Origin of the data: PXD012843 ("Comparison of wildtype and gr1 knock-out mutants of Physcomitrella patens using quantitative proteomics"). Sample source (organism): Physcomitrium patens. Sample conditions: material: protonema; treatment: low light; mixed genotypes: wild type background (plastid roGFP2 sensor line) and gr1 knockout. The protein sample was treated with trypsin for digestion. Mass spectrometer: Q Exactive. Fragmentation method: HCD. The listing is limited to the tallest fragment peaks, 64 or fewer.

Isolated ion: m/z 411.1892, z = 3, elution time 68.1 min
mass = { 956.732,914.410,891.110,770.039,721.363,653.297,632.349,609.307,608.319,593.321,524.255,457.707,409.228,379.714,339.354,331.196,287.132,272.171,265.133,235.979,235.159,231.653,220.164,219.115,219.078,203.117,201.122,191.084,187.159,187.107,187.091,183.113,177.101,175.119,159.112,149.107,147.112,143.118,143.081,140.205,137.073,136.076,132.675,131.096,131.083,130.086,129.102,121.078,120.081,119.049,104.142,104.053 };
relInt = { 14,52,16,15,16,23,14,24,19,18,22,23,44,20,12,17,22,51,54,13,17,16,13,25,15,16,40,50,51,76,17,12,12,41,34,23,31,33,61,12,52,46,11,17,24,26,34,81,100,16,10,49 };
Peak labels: 175.119 is y1+ +R, 272.171 is y2+ +P, 409.228 is y3+ +H, 524.255 is y4+ +D, 653.297 is y5+ +E, 914.410 is y8+ +GGF, 457.707 is y8++, 187.107 is b2+ +VS, 159.112 is a2+, 104.053 is Imm-M, 120.081 is Imm-F
Ranking:
- VSMGGFEDHPR, probability 99%
Molecular formula: C52H78N16O17S
Monoisotopic mass: 1230.5452 Da
Mass error: +0.5 ppm
Cleavages seen: 7 of 10
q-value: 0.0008
Observed mass: 1230.546 Da
Residues the ladder does not order: V1-S2, G4-F6